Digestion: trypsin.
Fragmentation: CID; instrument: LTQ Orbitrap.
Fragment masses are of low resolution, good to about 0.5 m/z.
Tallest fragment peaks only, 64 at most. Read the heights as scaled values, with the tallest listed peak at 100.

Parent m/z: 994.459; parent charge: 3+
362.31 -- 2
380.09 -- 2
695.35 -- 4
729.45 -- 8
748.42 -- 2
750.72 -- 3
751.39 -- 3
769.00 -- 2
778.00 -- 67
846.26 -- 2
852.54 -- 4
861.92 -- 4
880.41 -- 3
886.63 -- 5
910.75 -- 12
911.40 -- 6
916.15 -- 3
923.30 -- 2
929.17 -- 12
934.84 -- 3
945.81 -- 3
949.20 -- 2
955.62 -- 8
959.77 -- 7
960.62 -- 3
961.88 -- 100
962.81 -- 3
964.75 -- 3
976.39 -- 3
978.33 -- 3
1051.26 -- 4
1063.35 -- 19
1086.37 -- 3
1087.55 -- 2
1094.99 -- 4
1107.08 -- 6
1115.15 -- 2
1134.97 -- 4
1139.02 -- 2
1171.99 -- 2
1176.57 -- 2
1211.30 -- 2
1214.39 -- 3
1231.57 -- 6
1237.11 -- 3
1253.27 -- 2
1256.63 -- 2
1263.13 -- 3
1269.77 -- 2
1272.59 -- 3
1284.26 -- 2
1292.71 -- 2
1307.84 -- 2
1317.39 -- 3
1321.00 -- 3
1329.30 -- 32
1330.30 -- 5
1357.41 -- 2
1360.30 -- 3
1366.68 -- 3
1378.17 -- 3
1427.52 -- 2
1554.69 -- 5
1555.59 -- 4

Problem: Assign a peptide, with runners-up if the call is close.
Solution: HLEELEEKS[Phospho]AT[Phospho]PPPAEPASLPQEPPK
Est. probability: 99%

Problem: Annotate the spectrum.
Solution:
m/z 695.35: y6
m/z 1063.35: y10
m/z 729.45: y14++
m/z 1554.69: y15
m/z 778.00: y15++
m/z 1237.11: y22++
m/z 380.09: b3
m/z 751.39: b6
m/z 880.41: b7
m/z 1427.52: b11
m/z 1256.63: b22++
m/z 1329.30: b11-H3PO4
m/z 846.26: b15-H3PO4++
m/z 910.75: b16-H3PO4++
m/z 1094.99: b20-H3PO4++
m/z 961.88: precursor-H3PO4+++
m/z 1330.30: b11-H3PO4 isotope
m/z 1555.59: y15 isotope

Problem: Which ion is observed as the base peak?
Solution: Assignment for m/z 961.88: precursor-H3PO4+++, i.e. the whole peptide after loss of phosphoric acid.